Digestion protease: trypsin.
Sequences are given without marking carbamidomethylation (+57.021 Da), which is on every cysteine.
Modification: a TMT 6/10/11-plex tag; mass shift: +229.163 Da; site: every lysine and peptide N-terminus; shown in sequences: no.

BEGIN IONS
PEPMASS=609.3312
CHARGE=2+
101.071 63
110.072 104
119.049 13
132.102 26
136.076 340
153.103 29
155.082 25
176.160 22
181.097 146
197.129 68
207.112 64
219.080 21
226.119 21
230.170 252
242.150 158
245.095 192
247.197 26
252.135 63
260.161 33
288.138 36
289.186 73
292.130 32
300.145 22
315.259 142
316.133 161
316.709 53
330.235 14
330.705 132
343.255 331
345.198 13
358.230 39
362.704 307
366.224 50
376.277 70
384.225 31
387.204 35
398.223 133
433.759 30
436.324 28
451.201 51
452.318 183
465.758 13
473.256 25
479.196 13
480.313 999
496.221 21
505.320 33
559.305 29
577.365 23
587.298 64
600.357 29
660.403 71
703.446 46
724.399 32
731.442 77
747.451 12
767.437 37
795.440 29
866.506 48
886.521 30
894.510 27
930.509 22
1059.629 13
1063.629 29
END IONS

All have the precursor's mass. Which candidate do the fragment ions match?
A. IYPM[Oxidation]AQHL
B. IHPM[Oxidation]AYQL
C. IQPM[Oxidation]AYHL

Select B (IHPM[Oxidation]AYQL). Tally of matched b and y ions: 2 for A, 9 for B and 3 for C.

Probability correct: 99%
Explained peaks:
101.071 imm. Q
110.072 imm. H
132.102 y1
136.076 imm. Y
219.080 M[Oxidation]A internal
230.170 intact tag
242.150 y2-18
245.095 PM[Oxidation] internal
260.161 y2
292.130 YQ internal
315.259 a1
316.133 PM[Oxidation]A internal
343.255 b1
362.704 b4^2+
398.223 b5^2+
452.318 a2
479.196 PM[Oxidation]AY internal
480.313 b2
577.365 b3
660.403 b4-64
724.399 b4
731.442 b5-64
795.440 b5